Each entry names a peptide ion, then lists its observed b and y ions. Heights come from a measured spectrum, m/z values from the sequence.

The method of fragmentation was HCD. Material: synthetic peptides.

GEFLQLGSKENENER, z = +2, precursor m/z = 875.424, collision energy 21
1. 175.119,257 (y1)
2. 187.071,59 (b2)
3. 334.140,337 (b3)
4. 418.204,166 (y3)
5. 447.224,239 (b4)
6. 575.282,171 (b5)
7. 652.315,361 (y11^2)
8. 661.290,252 (y5)
9. 688.366,449 (b6)
10. 708.857,223 (y12^2)
11. 745.388,114 (b7)
12. 782.392,872 (y13^2)
13. 790.333,331 (y6)
14. 832.420,159 (b8)
15. 918.428,186 (y7)
16. 960.515,119 (b9)
17. 1005.460,189 (y8)
18. 1062.481,999 (y9)
19. 1089.557,165 (b10)
20. 1175.565,510 (y10)
21. 1203.600,64 (b11)
22. 1303.624,204 (y11)
23. 1332.643,151 (b12)
24. 1575.729,116 (b14)

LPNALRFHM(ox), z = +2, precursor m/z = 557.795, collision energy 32
1. 166.053,593 (y1)
2. 211.144,61 (b2)
3. 303.112,51 (y2)
4. 325.187,26 (b3)
5. 395.705,11 (y6^2)
6. 396.224,59 (b4)
7. 450.181,21 (y3)
8. 452.727,91 (y7^2)
9. 475.272,58 (b8^2)
10. 501.253,999 (y8^2)
11. 606.282,73 (y4)
12. 665.409,21 (b6)
13. 719.366,115 (y5)
14. 790.403,172 (y6)
15. 812.478,38 (b7)
16. 904.446,318 (y7)
17. 1001.499,91 (y8)

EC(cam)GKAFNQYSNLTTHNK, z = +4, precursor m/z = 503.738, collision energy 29
1. 131.081,53 (y2^2)
2. 147.113,196 (y1)
3. 199.611,22 (y3^2)
4. 250.135,44 (y4^2)
5. 261.156,317 (y2)
6. 290.081,71 (b2)
7. 300.659,95 (y5^2)
8. 357.201,124 (y6^2)
9. 359.849,37 (y9^3)
10. 398.215,223 (y3)
11. 404.176,39 (b7^2)
12. 414.222,203 (y7^2)
13. 457.738,827 (y8^2)
14. 468.206,136 (b8^2)
15. 499.262,648 (y4)
16. 539.270,619 (y9^2)
17. 549.737,64 (b9^2)
18. 574.957,274 (y15^3)
19. 600.310,999 (y5)
20. 603.299,168 (y10^2)
21. 628.300,149 (y16^3)
22. 650.275,73 (b11^2)
23. 660.321,236 (y11^2)
24. 693.302,36 (b6)
25. 713.394,289 (y6)
26. 733.855,45 (y12^2)
27. 769.373,169 (y13^2)
28. 914.469,154 (y8)
29. 935.404,46 (b8)
30. 1077.532,52 (y9)

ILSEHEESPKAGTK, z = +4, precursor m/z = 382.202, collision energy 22
1. 147.113,12 (y1)
2. 188.613,4 (y4^2)
3. 227.175,44 (b2)
4. 301.187,12 (y6^2)
5. 305.182,6 (y3)
6. 344.703,21 (y7^2)
7. 361.852,43 (y10^3)
8. 376.219,26 (y4)
9. 404.867,21 (y11^3)
10. 409.224,15 (y8^2)
11. 433.877,760 (y12^3)
12. 471.572,999 (y13^3)
13. 473.746,23 (y9^2)
14. 542.275,73 (y10^2)
15. 601.367,7 (y6)
16. 606.796,33 (y11^2)
17. 650.312,77 (y12^2)

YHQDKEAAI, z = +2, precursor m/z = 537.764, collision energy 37
1. 132.102,237 (y1)
2. 203.139,207 (y2)
3. 301.130,999 (b2)
4. 401.180,105 (b6^2)
5. 429.188,158 (b3)
6. 436.698,78 (b7^2)
7. 456.233,193 (y8^2)
8. 472.217,53 (b8^2)
9. 531.314,56 (y5)
10. 544.215,78 (b4)
11. 672.310,61 (b5)
12. 774.399,65 (y7)
13. 801.353,48 (b6)
14. 872.390,69 (b7)
15. 943.427,81 (b8)

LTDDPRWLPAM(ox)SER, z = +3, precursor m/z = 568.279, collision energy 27
1. 175.119,14 (y1)
2. 215.139,111 (b2)
3. 269.618,1 (y4^2)
4. 304.162,2 (y2)
5. 330.166,11 (b3)
6. 353.663,134 (y6^2)
7. 391.194,10 (y3)
8. 410.205,4 (y7^2)
9. 442.717,17 (b7^2)
10. 445.193,47 (b4)
11. 499.259,19 (b8^2)
12. 538.229,24 (y4)
13. 547.785,4 (b9^2)
14. 581.295,2 (y9^2)
15. 583.304,3 (b10^2)
16. 609.266,26 (y5)
17. 629.822,999 (y10^2)
18. 687.335,34 (y11^2)
19. 698.347,8 (b6)
20. 706.319,153 (y6)
21. 744.849,212 (y12^2)
22. 795.372,262 (y13^2)
23. 819.403,4 (y7)
24. 884.426,39 (b7)
25. 997.510,45 (b8)
26. 1005.482,4 (y8)